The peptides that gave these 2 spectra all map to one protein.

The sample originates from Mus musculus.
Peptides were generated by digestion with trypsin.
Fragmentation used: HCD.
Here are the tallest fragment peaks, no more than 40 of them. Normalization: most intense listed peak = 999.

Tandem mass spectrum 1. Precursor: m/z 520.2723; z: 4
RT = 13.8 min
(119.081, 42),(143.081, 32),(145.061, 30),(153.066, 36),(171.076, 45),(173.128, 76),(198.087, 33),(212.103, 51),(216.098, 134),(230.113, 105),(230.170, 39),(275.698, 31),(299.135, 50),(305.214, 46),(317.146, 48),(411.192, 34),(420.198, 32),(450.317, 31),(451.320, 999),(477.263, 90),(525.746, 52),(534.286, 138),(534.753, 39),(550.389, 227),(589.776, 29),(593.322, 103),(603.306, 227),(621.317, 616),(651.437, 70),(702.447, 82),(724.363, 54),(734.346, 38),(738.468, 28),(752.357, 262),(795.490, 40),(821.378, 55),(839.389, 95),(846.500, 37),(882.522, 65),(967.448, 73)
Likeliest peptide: [TMTpro]-GDGSMSQTQSGSTVK[TMTpro]
P(correct): 0.99
Peak annotations:
451.320  y1
550.389  y2
275.698  y2^2+
651.437  y3
738.468  y4
795.490  y5
882.522  y6
477.263  b2
534.286  b3
621.317  b4
752.357  b5
839.389  b6
967.448  b7
603.306  b4-H2O
734.346  b5-H2O
821.378  b6-H2O
593.322  a4
724.363  a5
145.061  internal-GS
198.087  internal-SQ-H2O
212.103  internal-QT-H2O
216.098  internal-SQ
230.113  internal-QT
299.135  internal-SQT-H2O
317.146  internal-SQT
305.214  cleaved tag

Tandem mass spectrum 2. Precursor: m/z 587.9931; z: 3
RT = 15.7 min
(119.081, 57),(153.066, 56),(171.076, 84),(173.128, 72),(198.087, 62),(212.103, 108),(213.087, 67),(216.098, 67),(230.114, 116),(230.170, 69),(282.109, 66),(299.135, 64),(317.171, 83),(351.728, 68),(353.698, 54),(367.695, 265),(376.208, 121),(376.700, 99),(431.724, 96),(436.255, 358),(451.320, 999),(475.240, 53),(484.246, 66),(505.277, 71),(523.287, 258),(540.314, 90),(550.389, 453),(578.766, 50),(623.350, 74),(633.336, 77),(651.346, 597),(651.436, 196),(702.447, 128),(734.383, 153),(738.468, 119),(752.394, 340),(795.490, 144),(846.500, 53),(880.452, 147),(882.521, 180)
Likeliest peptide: [TMTpro]-MSQTQSGSTVK[TMTpro]
P(correct): 0.99
Peak annotations:
451.320  y1
550.389  y2
651.436  y3
738.468  y4
795.490  y5
882.521  y6
436.255  b1
523.287  b2
651.346  b3
752.394  b4
880.452  b5
505.277  b2-H2O
633.336  b3-H2O
734.383  b4-H2O
623.350  a3
198.087  internal-SQ-H2O
212.103  internal-QT-H2O
216.098  internal-SQ
230.114  internal-QT

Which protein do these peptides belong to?
Protease 1 (P15636, Achromobacter lyticus).

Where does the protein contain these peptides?
GDGSMSQTQSGSTVK (297-311), MSQTQSGSTVK (301-311).

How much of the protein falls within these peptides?
2% (15 of 653 residues).